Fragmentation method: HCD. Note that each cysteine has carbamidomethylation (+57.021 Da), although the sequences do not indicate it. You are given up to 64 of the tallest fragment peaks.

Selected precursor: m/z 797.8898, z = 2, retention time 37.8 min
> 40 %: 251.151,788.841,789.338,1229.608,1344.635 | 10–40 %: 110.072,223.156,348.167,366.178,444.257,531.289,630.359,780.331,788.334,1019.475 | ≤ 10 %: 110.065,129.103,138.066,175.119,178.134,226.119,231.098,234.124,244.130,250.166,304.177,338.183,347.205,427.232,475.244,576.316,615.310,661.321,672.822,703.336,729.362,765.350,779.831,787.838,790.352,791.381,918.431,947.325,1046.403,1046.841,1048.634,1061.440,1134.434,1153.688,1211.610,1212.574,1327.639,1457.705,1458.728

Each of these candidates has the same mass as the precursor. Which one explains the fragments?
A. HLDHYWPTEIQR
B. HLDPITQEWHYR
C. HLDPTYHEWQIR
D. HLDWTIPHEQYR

Answer: B

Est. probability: 99%
Fragment annotation: y_9 1229.608, b_2 251.151, y_10 1344.635, b_3-H2O 348.167, a_2 223.156, b_3 366.178, immonium H 110.072, y_7 1019.475, y_4 661.321, y_1 175.119, y_11 1457.705, y_9(2+) 615.310, y_6 918.431, y_9-NH3 1212.574, y_2 338.183, y_10(2+) 672.822, y_3 475.244, b_5 576.316, y_11(2+) 729.362, y_9-H2O 1211.610